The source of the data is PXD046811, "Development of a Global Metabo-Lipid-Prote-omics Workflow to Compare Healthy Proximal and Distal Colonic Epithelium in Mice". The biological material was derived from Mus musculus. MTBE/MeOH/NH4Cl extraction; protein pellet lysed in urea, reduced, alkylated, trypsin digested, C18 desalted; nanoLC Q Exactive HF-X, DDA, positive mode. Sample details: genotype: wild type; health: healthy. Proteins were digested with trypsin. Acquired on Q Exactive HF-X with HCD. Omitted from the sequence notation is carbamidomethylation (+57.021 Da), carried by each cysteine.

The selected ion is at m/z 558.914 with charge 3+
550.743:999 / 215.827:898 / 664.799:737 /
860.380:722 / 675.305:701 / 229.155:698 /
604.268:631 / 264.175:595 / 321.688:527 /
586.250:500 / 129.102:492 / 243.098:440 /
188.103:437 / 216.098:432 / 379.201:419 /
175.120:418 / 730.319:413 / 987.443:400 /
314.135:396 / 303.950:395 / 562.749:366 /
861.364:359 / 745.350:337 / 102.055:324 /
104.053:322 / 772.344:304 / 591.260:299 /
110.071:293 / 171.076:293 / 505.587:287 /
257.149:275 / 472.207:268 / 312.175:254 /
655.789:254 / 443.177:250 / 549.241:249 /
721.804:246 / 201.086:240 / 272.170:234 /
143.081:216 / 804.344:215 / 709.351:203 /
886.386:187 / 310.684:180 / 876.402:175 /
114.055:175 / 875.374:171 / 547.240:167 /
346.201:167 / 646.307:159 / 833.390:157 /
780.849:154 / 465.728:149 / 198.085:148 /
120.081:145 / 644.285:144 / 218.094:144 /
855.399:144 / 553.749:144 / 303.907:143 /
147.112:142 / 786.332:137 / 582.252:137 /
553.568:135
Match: NTMFGHTNSVNHCR - 0.99
Mods: only the fixed ones
Formula: C67H103N25O22S2
Calculated monoisotopic mass: 1673.7151 Da
Cleavages seen: 11 of 13
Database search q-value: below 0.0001
Precursor neutral mass: 1673.720 Da
Order not fixed by the main ion series: S9-V10, H12-C13
Peak identities:
550.743:999 (?) / 215.827:898 (?) / 664.799:737 (y11^2) /
860.380:722 (?) / 675.305:701 (?) / 229.155:698 (?) /
604.268:631 (?) / 264.175:595 (?) / 321.688:527 (?) /
586.250:500 (y4) / 129.102:492 (?) / 243.098:440 (?) /
188.103:437 (a2) / 216.098:432 (b2) / 379.201:419 (?) /
175.120:418 (y1) / 730.319:413 (y12^2) / 987.443:400 (y8) /
314.135:396 (?) / 303.950:395 (?) / 562.749:366 (y9^2) /
861.364:359 (?) / 745.350:337 (?) / 102.055:324 (?) /
104.053:322 (immonium M) / 772.344:304 (y6) / 591.260:299 (y10^2) /
110.071:293 (immonium H) / 171.076:293 (?) / 505.587:287 (?) /
257.149:275 (?) / 472.207:268 (y3) / 312.175:254 (?) /
655.789:254 (y11-18^2) / 443.177:250 (?) / 549.241:249 (?) /
721.804:246 (y12-17^2) / 201.086:240 (?) / 272.170:234 (?) /
143.081:216 (?) / 804.344:215 (?) / 709.351:203 (?) /
886.386:187 (y7) / 310.684:180 (?) / 876.402:175 (?) /
114.055:175 (?) / 875.374:171 (?) / 547.240:167 (?) /
346.201:167 (?) / 646.307:159 (?) / 833.390:157 (?) /
780.849:154 (y13^2) / 465.728:149 (?) / 198.085:148 (b2-18) /
120.081:145 (immonium F) / 644.285:144 (?) / 218.094:144 (?) /
855.399:144 (?) / 553.749:144 (y9-18^2) / 303.907:143 (?) /
147.112:142 (?) / 786.332:137 (?) / 582.252:137 (y10-18^2) /
553.568:135 (?)